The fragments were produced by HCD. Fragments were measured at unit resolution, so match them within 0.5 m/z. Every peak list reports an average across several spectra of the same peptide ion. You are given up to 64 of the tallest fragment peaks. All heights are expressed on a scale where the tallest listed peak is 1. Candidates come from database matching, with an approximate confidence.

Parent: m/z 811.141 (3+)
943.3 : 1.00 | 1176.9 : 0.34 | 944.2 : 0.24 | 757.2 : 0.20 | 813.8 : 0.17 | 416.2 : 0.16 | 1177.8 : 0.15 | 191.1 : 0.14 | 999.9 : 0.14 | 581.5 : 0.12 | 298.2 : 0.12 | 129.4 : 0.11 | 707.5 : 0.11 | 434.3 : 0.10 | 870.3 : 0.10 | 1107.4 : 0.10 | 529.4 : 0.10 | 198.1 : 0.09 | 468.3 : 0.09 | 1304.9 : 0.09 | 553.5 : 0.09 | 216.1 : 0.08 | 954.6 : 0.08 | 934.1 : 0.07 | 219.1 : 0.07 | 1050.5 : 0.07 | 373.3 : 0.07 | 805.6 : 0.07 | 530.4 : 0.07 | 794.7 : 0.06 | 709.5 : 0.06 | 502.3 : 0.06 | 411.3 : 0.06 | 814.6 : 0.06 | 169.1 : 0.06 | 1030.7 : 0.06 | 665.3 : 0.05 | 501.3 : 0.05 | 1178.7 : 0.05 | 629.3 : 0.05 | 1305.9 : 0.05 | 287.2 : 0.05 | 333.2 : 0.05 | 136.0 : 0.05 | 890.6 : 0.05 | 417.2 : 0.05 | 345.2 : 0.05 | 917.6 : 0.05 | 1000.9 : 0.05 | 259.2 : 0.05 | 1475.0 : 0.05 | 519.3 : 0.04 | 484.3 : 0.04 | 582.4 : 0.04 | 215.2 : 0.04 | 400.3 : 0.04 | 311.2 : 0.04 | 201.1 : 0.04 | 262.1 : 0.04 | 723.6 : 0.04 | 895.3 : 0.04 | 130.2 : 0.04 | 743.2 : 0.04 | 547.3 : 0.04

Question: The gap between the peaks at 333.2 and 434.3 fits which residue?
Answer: The residue matching the gap of 101.1 is threonine (T), residue mass 101.0.

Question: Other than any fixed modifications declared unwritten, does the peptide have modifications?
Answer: The answer is no.

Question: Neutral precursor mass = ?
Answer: 2430.401 Da, i.e. (m/z − 1.00728) × 3.

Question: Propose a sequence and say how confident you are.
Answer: AFNTLPAELGIKPGLVSHNVLLK (very strong)

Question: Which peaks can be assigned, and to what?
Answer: 373.3 -> y3; 723.6 -> y6; 1176.9 -> y11; 1304.9 -> y12; 709.5 -> y13^2; 1475.0 -> y14; 794.7 -> y15^2; 943.3 -> y18^2; 629.3 -> y18^3; 999.9 -> y19^2; 1050.5 -> y20^2; 1107.4 -> y21^2; 219.1 -> b2; 333.2 -> b3; 434.3 -> b4; 547.3 -> b5; 129.4 -> y1-H2O; 201.1 -> b2-H2O; 416.2 -> b4-H2O; 529.4 -> b5-H2O; 191.1 -> a2; 519.3 -> a5; 1177.8 -> y11 iso1; 1305.9 -> y12 iso1

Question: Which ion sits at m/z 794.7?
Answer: mz=794.7; ion=y15^2; description=the last 15 residues (LGIKPGLVSHNVLLK), charge 2+

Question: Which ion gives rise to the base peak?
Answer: The ion y18^2 accounts for m/z 943.3: the last 18 residues (PAELGIKPGLVSHNVLLK), charge 2+.

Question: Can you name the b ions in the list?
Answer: b2, b3, b4 and b5.